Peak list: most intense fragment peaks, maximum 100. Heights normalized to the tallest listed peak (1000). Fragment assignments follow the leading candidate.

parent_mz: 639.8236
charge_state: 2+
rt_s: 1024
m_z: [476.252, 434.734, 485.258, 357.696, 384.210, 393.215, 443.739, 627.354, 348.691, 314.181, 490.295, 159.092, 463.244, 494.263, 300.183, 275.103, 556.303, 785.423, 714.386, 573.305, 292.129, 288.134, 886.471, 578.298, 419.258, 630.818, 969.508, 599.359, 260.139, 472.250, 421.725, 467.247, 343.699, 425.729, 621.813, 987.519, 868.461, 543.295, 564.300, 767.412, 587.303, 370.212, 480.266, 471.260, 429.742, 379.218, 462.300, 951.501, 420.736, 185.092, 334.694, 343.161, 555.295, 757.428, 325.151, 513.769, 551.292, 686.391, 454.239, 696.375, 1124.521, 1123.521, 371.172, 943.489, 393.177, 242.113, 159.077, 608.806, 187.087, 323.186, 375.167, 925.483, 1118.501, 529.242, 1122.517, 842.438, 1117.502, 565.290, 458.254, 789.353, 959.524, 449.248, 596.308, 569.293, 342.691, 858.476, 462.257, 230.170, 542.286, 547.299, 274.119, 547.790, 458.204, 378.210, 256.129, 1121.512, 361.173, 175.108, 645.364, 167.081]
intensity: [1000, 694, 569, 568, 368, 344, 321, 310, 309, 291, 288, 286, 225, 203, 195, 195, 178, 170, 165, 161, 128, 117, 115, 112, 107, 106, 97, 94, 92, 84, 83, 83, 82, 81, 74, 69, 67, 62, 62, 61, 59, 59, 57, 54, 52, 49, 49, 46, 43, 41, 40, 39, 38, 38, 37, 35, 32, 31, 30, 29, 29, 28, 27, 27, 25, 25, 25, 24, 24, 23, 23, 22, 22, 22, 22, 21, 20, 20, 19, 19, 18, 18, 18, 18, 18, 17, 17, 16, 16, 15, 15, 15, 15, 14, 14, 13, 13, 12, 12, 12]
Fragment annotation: 159.077 -> internal SA, 159.092 -> immonium W, 260.139 -> internal TW-CO, 274.119 -> y2-H2O, 288.134 -> internal TW, 292.129 -> y2, 348.691 -> b4-H2O(2+), 357.696 -> b4(2+), 361.173 -> internal SATT, 375.167 -> y3-H2O, 384.210 -> b5-H2O(2+), 393.177 -> y3, 393.215 -> b5(2+), 419.258 -> b1, 434.734 -> b6-H2O(2+), 443.739 -> b6(2+), 462.300 -> a2, 485.258 -> b7-H2O(2+), 490.295 -> b2, 494.263 -> b7(2+), 578.298 -> b8-H2O(2+), 587.303 -> b8(2+), 599.359 -> a3, 627.354 -> b3, 630.818 -> precursor-H2O(2+), 686.391 -> a4, 696.375 -> b4-H2O, 714.386 -> b4, 757.428 -> a5, 767.412 -> b5-H2O, 785.423 -> b5, 789.353 -> y7, 858.476 -> a6, 868.461 -> b6-H2O, 886.471 -> b6, 959.524 -> a7, 969.508 -> b7-H2O, 987.519 -> b7
Top hit: (+304.21)-NAHSATTWS
Confidence: 99%
PTMs: a TMTpro tag on the N-terminus; Molecular formula: C49[13C]7H84N14[15N]2O18; Theoretical neutral mass: 1277.6325 Da; Precursor mass error: +0.1 ppm; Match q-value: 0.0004; Source protein: Streptavidin (P22629); Residues: 109-117; Species: Streptomyces avidinii; Neutral mass: 1277.633 Da; Termini: one end was not made by the enzyme

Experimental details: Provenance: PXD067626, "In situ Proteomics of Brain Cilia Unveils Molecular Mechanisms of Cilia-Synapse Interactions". Origin (species): Mus musculus. Cleaved with trypsin. Fragmentation: HCD.